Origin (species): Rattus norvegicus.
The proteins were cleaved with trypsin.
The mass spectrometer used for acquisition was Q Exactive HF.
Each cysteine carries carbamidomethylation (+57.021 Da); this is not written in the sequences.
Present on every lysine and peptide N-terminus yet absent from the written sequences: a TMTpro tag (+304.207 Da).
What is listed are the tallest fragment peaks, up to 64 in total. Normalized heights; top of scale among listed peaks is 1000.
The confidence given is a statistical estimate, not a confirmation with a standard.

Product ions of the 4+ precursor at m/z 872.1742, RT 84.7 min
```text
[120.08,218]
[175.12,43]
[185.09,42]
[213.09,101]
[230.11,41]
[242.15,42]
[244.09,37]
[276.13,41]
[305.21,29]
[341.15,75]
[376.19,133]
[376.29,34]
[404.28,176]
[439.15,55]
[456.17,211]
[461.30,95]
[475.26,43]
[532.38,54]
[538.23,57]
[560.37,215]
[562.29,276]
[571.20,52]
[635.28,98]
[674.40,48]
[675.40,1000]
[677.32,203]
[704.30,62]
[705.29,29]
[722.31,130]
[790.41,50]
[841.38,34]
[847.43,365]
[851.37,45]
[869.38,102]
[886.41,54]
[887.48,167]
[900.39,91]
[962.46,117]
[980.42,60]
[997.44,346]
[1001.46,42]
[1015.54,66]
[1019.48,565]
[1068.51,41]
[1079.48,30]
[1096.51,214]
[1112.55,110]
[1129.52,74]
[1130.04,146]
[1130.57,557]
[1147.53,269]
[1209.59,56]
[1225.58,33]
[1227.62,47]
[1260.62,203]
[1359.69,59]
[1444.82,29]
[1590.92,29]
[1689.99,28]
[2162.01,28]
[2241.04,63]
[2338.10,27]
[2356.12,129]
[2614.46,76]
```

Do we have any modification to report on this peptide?
No modifications to list.

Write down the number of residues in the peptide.
It has 31 residues.

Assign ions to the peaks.
y1 +R 175.12; y4 +GGS 376.19; y5 +V 475.26; y6 +S 562.29; y7 +D 677.32; y8 +L 790.41; y9 +G 847.43; y10 +D 962.46; y11 +G 1019.48; y12 +Q 1147.53; y13 +L 1260.62; y14 +V 1359.69; y21 2162.01; y22 2+ +P 1130.04; y23 +P 2356.12; b1 +V 404.28; b2 +G 461.30; b3 +V 560.37; b4 +D 675.40; b6 +PD 887.48; b7 +Q 1015.54; b8 +D 1130.57; b9 +P 1227.62; y11-H2O 1001.46; y12-H2O 1129.52; y22-H2O 2241.04; y23-H2O 2338.10; b8-H2O 1112.55; a1 376.29; a3 532.38; DP-CO internal 185.09; DP internal 213.09; LQ internal 242.15; DQ internal 244.09; FQ internal 276.13; PDQ internal 341.15; DPDQ internal 456.17; PPNND internal 538.23; PPPNND internal 635.28; imm F 120.08; tag ion 305.21

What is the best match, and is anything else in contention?
VGVDPDQDPPPNNDSFQVLQGDGLDSVGGSR [99%]

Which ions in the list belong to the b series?
b1, b2, b3, b4, b6, b7, b8 and b9.

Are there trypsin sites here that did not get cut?
None.